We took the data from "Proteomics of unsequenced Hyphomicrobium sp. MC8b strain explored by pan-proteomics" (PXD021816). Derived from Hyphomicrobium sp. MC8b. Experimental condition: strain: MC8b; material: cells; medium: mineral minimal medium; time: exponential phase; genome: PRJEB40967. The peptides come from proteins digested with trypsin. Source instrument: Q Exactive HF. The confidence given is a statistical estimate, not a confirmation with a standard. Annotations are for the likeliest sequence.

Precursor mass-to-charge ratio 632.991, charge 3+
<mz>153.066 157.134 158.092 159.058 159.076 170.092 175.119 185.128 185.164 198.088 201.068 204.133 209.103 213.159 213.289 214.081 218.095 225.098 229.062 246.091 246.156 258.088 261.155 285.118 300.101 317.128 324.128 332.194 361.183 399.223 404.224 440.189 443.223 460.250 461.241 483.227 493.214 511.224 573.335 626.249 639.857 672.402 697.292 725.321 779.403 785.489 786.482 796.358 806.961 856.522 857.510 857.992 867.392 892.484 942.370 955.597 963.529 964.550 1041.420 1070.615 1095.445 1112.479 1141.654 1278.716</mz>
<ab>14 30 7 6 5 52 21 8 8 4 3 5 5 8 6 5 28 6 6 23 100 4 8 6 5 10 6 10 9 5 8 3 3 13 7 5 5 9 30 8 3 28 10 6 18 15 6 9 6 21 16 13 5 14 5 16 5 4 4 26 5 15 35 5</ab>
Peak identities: 175.119 -> y1 +R, 246.156 -> y2 +A, 361.183 -> y3 +D, 460.250 -> y4 +V, 573.335 -> y5 +L, 672.402 -> y6 +V, 785.489 -> y7 +I, 856.522 -> y8 +A, 955.597 -> y9 +V, 1070.615 -> y10 +D, 1141.654 -> y11 +A, 1278.716 -> y12 +H, 639.857 -> y12++, 246.091 -> b2 +NM, 317.128 -> b3 +A, 942.370 -> b10, 1112.479 -> b12 +VA, 158.092 -> y1-NH3, 443.223 -> y4-NH3, 229.062 -> b2-NH3, 300.101 -> b3-NH3, 1095.445 -> b12-NH3, 218.095 -> a2, 157.134 -> AI-CO internal, 159.076 -> AS internal, 185.128 -> AI internal, 185.164 -> IV-CO internal, 209.103 -> HA internal, 213.159 -> IV internal, 225.098 -> SH internal, 324.128 -> HAD internal, 399.223 -> DVAI internal
Leading candidate: NMASGASHADVAIVLVDAR (prob. 99%)
Elemental formula: C79H133N25O27S
Intensity explained: 64%
Bonds covered: 14 of 18
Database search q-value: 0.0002
Observed mass: 1895.951 Da